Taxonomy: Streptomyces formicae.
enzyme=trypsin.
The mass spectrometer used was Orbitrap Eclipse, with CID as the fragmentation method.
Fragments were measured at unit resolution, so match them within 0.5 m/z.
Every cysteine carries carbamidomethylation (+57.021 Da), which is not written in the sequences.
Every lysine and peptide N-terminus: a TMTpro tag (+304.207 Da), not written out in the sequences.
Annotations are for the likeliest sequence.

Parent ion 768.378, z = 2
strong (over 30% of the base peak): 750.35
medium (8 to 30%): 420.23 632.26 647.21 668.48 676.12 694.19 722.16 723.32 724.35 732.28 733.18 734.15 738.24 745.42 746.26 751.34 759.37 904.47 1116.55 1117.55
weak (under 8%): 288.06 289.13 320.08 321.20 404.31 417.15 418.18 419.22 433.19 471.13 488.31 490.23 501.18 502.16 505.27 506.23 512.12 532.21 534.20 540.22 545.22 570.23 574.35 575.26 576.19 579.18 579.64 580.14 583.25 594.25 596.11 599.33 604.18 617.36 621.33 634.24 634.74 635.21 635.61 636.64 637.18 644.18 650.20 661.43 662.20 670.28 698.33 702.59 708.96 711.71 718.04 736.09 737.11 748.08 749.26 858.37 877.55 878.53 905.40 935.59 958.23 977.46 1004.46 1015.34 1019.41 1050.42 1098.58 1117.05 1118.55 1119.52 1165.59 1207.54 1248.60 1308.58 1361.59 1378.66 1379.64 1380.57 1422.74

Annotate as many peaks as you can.
y2 +LR (288.06), y3 +E (417.15), y4 +D (532.21), y5 +D (647.21), y8 +GLS (904.47), y9 +D (1019.41), y10 +P (1116.55), b1 +D (420.23), b3 +PD (632.26), b7 (1004.46), b9 +DE (1248.60), b10 +L (1361.59), a4 (661.43), precursor-18(2+) (759.37), y8 isotope (905.40)

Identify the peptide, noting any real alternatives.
{"DPDGLSDDELR": "99%"}

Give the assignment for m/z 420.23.
m/z 420.23 is identified as b1, representing the first residue (D), charge 1+.

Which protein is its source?
ANTAR domain-containing protein (KY5_4391, A0A291QCH8), residues 142 to 152.

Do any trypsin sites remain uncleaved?
None.